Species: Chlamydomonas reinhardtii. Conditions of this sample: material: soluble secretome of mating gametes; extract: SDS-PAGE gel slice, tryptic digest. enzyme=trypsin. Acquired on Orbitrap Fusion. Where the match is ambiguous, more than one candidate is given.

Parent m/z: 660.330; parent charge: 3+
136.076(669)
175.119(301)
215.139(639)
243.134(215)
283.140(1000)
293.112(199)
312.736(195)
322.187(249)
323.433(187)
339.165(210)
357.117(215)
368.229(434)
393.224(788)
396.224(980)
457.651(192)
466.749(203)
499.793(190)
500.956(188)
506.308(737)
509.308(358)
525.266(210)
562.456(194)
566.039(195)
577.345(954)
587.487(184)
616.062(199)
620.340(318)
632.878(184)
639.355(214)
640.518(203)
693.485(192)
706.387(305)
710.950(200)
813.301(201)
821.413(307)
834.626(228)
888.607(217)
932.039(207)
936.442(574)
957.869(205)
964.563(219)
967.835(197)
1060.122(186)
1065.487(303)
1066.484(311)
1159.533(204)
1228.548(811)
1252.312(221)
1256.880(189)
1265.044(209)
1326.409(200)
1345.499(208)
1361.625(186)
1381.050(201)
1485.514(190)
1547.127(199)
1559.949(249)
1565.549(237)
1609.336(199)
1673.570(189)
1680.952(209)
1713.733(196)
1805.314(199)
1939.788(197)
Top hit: EIPANIIYEDDEALAFR, 99%
Mods: none
Chemical formula: C89H135N21O30
Share of listed intensity explained: 52%
Bonds covered: 12 of 16
Protein's organism: Chlamydomonas reinhardtii
Order not fixed by the main ion series: E1-I2, P3-N5
Annotation:
Imm-Y	136.076
y1	175.119
a2	215.139
b2	243.134
internal PAN	283.140
y2	322.187
y3	393.224
internal IPAN	396.224
y4	506.308
internal PANII	509.308
b5	525.266
y5	577.345
b6-H2O	620.340
y6	706.387
y7	821.413
y8	936.442
y9	1065.487
y9 13C	1066.484
y10	1228.548